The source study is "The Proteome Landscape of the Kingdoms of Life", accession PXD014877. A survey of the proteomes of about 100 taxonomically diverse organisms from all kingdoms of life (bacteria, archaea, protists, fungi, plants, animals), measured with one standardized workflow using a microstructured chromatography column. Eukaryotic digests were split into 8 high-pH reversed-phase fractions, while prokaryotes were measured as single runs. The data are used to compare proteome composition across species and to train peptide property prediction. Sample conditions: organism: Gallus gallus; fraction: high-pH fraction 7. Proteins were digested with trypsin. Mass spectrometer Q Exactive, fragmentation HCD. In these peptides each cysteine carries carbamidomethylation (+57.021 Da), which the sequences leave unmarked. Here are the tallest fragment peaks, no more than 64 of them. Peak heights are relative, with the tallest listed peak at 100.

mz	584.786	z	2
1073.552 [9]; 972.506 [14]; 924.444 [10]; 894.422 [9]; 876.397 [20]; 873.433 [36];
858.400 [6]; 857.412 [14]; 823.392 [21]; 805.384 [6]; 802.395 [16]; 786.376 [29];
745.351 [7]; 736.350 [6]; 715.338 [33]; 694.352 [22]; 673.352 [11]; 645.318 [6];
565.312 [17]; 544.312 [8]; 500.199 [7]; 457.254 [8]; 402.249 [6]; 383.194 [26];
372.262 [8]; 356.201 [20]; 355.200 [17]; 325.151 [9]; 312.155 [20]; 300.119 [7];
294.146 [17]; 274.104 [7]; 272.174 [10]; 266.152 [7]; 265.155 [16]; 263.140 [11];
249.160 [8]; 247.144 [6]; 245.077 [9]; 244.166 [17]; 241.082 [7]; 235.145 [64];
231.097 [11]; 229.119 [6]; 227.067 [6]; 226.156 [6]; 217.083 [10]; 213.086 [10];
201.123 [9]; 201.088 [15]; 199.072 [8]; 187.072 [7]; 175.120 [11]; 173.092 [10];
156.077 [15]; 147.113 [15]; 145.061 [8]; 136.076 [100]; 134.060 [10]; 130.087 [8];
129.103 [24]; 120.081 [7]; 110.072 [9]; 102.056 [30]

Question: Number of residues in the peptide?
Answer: Peptide length = 11 residues.

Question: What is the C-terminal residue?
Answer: R (arginine).

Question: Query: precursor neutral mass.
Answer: Computed: 1167.557 Da. Method: (m/z − 1.00728) × 2.

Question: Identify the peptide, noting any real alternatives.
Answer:
1. (-17.03)-QTVAAEENAPR (strong)

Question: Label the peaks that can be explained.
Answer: {"102.056": "E immonium", "175.120": "y_1", "213.086": "b_2", "272.174": "y_2", "294.146": "b_3-H2O", "312.155": "b_3", "355.200": "a_4", "383.194": "b_4", "457.254": "y_4", "715.338": "y_6", "786.376": "y_7", "857.412": "y_8"}
Likely co-fragmented peptide: YVEASETVAEEGDKPK (3+), giving y_1 147.113, y_2 244.166, b_2 263.140, y_3 372.262, y_5 544.312, y_6 673.352, y_7 802.395, y_8 873.433, y_9 972.506, y_10 1073.552